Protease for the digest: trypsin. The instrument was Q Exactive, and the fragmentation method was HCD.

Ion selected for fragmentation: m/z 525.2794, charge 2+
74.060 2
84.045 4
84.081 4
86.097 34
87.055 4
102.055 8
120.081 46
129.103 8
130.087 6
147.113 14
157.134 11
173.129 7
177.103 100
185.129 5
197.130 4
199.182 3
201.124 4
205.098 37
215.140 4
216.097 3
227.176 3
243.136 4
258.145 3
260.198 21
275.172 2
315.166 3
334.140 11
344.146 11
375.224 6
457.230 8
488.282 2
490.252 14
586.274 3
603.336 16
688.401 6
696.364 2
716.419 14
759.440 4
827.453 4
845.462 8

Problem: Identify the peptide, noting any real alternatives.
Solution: GFELIDDIK (firm, 99%)

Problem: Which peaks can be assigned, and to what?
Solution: 177.103 is a2, 120.081 is imm F, 205.098 is b2, 86.097 is imm L/I, 260.198 is y2, 603.336 is y5, 716.419 is y6, 147.113 is y1, 490.252 is y4, 344.146 is int IDD, 334.140 is b3, 102.055 is imm E, 845.462 is y7, 129.103 is y1-H2O, 457.230 is int LIDD, 375.224 is y3, 130.087 is y1-NH3, 215.140 is int EL-CO, 84.081 is imm K-NH3, 84.045 is imm E-H2O, 243.136 is int EL, 827.453 is y7-H2O, 199.182 is int LI-CO, 227.176 is int LI

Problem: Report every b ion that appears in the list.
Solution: b2 and b3.